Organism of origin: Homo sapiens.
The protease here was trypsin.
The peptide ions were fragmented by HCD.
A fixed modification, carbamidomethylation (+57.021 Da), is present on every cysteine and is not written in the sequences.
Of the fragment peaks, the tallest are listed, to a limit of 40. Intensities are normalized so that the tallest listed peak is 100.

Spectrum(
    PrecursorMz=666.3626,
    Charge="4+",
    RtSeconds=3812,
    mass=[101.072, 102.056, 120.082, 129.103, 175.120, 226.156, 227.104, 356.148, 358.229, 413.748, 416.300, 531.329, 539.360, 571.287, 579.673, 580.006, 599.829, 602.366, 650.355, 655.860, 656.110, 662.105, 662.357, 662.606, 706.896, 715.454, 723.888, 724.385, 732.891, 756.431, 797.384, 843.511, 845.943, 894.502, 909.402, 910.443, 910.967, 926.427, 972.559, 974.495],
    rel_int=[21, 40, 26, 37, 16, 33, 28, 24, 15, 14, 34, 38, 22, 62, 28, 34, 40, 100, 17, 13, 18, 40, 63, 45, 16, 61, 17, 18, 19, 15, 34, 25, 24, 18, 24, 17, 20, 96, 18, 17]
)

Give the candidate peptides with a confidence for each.
(carb)-RLEEPEEPKVLTPEEQLADKLR (confidence 99%)

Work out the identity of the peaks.
ion	m/z
y5	602.37
b7	926.43
precursor-NH3⁴⁺ 13C	662.36
b4	571.29
y6	715.45
precursor-NH3⁴⁺ 13C2	662.61
precursor-NH3⁴⁺	662.11
immonium E	102.06
y10²⁺	599.83
y4	531.33
y15³⁺ 13C	580.01
y3	416.30
b6	797.38
int. PK	226.16
int. EP	227.10
y15³⁺	579.67
y7	843.51
int. EEP	356.15
b7-NH3	909.40
b14²⁺	845.94
int. PKVLT	539.36
immonium Q	101.07
b12²⁺	732.89
y8	972.56
b12-NH3²⁺	724.39
y11²⁺	650.36
b16²⁺	974.50
b12-H2O²⁺	723.89
y12²⁺	706.90
y1	175.12
y6²⁺	358.23
y13²⁺	756.43
y7-NH3²⁺	413.75

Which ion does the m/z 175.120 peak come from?
The peak at m/z 175.120 comes from y1, that is, the last residue (R), charge 1+.

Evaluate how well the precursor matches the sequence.
Error +9.0 ppm vs. calculated m/z 666.3566.

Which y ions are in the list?
y1, y3, y4, y5, y6, y7, y8, y10, y11, y12, y13 and y15.